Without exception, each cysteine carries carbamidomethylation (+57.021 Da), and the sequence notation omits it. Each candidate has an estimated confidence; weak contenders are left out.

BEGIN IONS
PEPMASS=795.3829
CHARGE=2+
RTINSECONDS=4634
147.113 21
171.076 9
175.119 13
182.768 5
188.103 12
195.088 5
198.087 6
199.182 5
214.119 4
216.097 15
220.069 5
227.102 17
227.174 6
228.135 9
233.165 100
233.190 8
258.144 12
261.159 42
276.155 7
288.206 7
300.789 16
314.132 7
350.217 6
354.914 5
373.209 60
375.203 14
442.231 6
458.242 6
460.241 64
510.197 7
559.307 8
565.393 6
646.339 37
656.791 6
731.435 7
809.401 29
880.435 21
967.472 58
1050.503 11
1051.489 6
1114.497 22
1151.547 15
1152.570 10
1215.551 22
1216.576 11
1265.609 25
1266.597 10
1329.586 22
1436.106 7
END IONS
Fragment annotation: a2+ (233.165), y4+ (460.241), y3+ (373.209), y9+ (967.472), b2+ (261.159), y6+ (646.339), y7+ (809.401), y11+ (1215.551), y10+ (1114.497), y12+ (1329.586), y8+ (880.435), y1+ (147.113), int PE (227.102), int NT (216.097), b3+ (375.203), y2-H2O+ (258.144), int NT-CO (188.103), y10-CH4SO+ (1050.503), int LN (228.135), y5+ (559.307), y2+ (276.155), int SPE (314.132), y4-H2O+ (442.231), y12-NH3++ (656.791), b4-H2O+ (458.242), int NT-H2O (198.087)
Match: FLNTM[Oxidation]SAYSVSPEK
Assignment confidence: confident, 99%
Formula: C70H108N16O24S
Intensity explained: 76%
Protein's organism: Rattus norvegicus
Precursor neutral mass: 1588.751 Da
Order not shown by the fragments: F1-L2

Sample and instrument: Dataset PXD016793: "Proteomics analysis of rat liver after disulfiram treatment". organism=Rattus norvegicus. Protease: trypsin. Run on Q Exactive, fragmented with HCD.